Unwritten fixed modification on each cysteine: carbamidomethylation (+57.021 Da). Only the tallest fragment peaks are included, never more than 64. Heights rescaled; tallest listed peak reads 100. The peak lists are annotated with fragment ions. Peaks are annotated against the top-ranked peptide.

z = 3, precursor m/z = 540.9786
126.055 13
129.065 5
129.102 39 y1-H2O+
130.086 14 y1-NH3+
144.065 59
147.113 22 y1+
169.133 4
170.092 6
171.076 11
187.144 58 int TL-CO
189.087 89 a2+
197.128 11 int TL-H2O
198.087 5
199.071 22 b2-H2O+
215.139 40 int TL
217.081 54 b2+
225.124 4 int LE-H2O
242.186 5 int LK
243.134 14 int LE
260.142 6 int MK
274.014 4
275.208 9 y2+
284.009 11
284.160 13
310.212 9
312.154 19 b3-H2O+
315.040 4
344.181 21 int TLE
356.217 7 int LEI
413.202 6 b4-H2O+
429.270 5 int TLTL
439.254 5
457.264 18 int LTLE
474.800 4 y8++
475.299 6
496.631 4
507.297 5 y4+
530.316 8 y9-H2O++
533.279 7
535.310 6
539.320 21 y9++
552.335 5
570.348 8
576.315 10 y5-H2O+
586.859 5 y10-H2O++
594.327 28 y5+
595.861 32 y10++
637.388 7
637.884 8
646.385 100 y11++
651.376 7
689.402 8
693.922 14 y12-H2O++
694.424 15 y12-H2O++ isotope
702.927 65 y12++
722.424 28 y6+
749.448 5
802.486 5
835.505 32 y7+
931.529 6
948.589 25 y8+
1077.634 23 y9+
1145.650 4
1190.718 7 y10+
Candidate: DTLTLEILKSTMKK
Confidence: near certain
Elemental formula: C71H129N17O23S
Intensity explained: 79%
Cleavages seen: 11 of 13
Neutral mass: 1619.914 Da
Residues the ladder does not order: D1-T2, T11-M12

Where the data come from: Organism(s): Homo sapiens. Digestion protease: trypsin. Peptides were fragmented with HCD.